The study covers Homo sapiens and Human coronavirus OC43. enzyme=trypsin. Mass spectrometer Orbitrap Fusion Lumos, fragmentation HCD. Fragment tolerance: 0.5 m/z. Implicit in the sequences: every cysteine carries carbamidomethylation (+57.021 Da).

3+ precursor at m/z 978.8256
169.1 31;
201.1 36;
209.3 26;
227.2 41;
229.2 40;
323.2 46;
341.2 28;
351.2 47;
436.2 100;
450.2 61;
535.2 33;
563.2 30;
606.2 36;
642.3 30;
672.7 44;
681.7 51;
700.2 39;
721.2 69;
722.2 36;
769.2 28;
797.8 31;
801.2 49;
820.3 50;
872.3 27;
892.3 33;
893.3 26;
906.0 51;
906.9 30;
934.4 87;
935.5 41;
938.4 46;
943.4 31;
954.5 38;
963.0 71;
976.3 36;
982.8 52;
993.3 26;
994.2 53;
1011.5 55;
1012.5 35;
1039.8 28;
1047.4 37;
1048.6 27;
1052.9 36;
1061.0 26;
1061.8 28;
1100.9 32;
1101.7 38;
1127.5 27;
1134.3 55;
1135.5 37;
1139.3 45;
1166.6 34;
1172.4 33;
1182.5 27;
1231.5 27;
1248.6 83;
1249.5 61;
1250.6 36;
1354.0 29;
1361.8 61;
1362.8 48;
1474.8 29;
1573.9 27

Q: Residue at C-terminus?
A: Lysine, written K.

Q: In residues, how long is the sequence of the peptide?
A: 29 residues.

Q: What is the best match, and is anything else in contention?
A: DQNNGLGSGPAPGPVVLLNSLNVDAVCEK - very high

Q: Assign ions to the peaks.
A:
ion	m/z
y(3)	436.2
y(4)	535.2
y(5)	606.2
b(6)	642.3
y(6)	721.2
y(6) isotope	722.2
b(8)-NH3	769.2
y(7)	820.3
y(8)	934.4
y(8) isotope	935.5
y(18)++	963.0
b(11)	1011.5
b(11) isotope	1012.5
y(9)	1047.4
y(9) isotope	1048.6
y(11)-NH3	1231.5
y(11)	1248.6
y(11) isotope	1249.5
y(12) or b(15)	1361.8
y(13)	1474.8
y(14) or b(17)	1573.9